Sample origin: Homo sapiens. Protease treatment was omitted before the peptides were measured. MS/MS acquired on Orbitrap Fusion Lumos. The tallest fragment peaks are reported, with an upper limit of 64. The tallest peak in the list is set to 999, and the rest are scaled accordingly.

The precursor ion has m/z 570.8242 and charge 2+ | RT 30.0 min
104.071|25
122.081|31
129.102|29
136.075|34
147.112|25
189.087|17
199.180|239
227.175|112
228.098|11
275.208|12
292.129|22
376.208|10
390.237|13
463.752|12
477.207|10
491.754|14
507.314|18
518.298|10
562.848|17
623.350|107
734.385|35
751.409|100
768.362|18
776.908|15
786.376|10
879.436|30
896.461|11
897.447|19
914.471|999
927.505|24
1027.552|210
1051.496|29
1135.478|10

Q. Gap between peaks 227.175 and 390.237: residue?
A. Subtraction gives 163.062, which matches the residue mass of tyrosine (Y) (163.063).

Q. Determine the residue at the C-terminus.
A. Lysine (K).

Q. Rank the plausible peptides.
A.
  IIYQGQYKK, high, 99%

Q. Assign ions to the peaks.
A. y1 147.112; y2 275.208; y5 623.350; y6 751.409; y6++ 376.208; y7 914.471; y8 1027.552; b2 227.175; b3 390.237; b4 518.298; y1-H2O 129.102; y6-NH3 734.385; y7-NH3 897.447; a2 199.180; int YQ 292.129; int YQGQ 477.207; Imm-Y 136.075

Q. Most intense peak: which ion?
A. m/z 914.471 corresponds to y7, i.e. the last 7 residues (YQGQYKK), charge 1+.